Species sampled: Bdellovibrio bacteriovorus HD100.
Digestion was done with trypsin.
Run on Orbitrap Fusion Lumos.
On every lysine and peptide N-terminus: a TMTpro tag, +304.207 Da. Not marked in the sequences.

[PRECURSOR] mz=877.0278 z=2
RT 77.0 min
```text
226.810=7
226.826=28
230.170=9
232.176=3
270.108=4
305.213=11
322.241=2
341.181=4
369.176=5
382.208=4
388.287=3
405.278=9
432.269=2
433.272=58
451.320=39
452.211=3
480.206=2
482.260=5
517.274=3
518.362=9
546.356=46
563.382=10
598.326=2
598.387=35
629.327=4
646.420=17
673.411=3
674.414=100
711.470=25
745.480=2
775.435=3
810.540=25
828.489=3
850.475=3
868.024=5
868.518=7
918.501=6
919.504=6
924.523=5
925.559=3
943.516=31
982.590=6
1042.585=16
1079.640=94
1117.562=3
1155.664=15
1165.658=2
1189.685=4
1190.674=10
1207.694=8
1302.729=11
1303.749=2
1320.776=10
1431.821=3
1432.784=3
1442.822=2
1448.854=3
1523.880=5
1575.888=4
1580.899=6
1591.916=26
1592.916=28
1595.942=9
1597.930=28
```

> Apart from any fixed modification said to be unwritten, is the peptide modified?
No, there is none to report.

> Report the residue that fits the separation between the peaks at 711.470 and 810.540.
The residue mass of valine (V) is 99.068, which matches the gap of 99.070.

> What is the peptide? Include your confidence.
  QLQPGDVLFK - firm, 99%

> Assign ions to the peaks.
451.320  y1
598.387  y2
711.470  y3
810.540  y4
925.559  y5
982.590  y6
1079.640  y7
1207.694  y8
1320.776  y9
433.272  b1
546.356  b2
674.414  b3
828.489  b5
943.516  b6
1042.585  b7
1155.664  b8
1302.729  b9
1189.685  y8-H2O
1190.674  y8-NH3
1303.749  y9-NH3
405.278  a1
518.362  a2
646.420  a3
868.024  prec-H2O++
868.518  prec-NH3++
270.108  internal-PGD
369.176  internal-PGDV
482.260  internal-PGDVL
629.327  internal-PGDVLF
305.213  cleaved tag

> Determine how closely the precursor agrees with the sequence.
The deviation from the calculated m/z of 877.0288 is -1.2 ppm.

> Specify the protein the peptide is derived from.
Putative transcriptional regulator (Bd3465, Q6MHS5), residues 143 to 152.